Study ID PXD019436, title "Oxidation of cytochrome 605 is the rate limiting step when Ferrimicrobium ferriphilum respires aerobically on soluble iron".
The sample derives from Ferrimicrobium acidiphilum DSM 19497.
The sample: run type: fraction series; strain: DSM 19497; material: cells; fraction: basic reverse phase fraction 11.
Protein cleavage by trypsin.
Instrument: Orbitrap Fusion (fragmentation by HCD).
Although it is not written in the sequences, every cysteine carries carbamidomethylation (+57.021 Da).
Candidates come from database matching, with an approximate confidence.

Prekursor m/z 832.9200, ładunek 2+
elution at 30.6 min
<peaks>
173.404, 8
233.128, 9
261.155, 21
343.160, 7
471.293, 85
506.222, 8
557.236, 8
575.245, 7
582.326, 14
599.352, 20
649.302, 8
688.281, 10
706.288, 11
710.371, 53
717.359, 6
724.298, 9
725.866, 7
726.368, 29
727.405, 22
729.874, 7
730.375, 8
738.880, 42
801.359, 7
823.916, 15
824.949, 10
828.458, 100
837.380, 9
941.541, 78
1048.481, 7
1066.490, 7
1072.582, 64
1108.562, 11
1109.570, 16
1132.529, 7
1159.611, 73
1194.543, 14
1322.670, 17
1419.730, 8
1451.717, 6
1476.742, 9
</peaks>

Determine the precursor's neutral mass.
1663.825 Da, found by subtracting 1.00728 from the m/z and multiplying the difference by 2.

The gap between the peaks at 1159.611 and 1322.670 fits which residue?
A difference of 163.059 is observed; it matches tyrosine (Y), residue mass 163.063.

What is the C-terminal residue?
K = lysine.

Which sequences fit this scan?
STGPYSMITQQPLGGK
Posterior probability: 99%

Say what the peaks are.
261.155 -> y3, 343.160 -> b4, 471.293 -> y5, 506.222 -> b5, 575.245 -> b6-H2O, 582.326 -> y6-NH3, 599.352 -> y6, 706.288 -> b7-H2O, 710.371 -> y13²⁺, 724.298 -> b7, 727.405 -> y7, 729.874 -> y14-H2O²⁺, 730.375 -> y14-H2O²⁺ 13C, 738.880 -> y14²⁺, 823.916 -> p-H2O²⁺, 828.458 -> y8, 837.380 -> b8, 941.541 -> y9, 1048.481 -> b10-H2O, 1066.490 -> b10, 1072.582 -> y10, 1159.611 -> y11, 1194.543 -> b11, 1322.670 -> y12, 1419.730 -> y13, 1476.742 -> y14

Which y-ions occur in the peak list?
y3, y5, y6, y7, y8, y9, y10, y11, y12, y13 and y14.

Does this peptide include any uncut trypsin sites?
No, none.

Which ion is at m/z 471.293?
Identity of m/z 471.293: y5 - the last 5 residues (PLGGK), charge 1+.